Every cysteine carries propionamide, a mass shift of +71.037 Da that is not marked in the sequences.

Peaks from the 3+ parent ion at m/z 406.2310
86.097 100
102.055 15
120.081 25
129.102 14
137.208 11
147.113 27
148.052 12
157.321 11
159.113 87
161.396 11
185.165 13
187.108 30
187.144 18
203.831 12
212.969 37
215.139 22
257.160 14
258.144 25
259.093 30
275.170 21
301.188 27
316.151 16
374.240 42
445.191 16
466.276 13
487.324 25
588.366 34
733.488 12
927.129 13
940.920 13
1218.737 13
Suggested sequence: SVEEIATLVQK, 99%
Molecular formula: C53H93N13O19; Precursor mass error: +0.1 ppm; Backbone bonds with an ion: 8 of 10; From protein: Large ribosomal subunit protein mL43 (MRPL43, Q95KE5); Location: 93-103; Species: Bos taurus; Order taken from the database: S1-V2, I5-A6
Peak labels: 86.097 (imm. L/I) | 102.055 (imm. E) | 129.102 (y1-H2O) | 147.113 (y1) | 159.113 (a2) | 187.108 (b2) | 187.144 (int(TL-CO)) | 215.139 (int(TL)) | 257.160 (y2-H2O) | 258.144 (y2-NH3) | 259.093 (int(EE)) | 275.170 (y2) | 316.151 (b3) | 374.240 (y3) | 445.191 (b4) | 487.324 (y4) | 588.366 (y5)

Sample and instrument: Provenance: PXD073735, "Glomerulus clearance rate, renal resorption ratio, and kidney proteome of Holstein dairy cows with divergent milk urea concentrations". The sample under study is from Bos taurus. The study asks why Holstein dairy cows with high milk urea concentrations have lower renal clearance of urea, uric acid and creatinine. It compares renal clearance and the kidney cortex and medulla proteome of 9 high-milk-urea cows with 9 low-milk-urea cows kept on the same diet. Recorded for this sample: strain: German Holstein; material: kidney cortex and medulla; medium: total mixed ration, 15% crude protein. The proteins were cleaved with trypsin. Spectrometer: Q Exactive HF.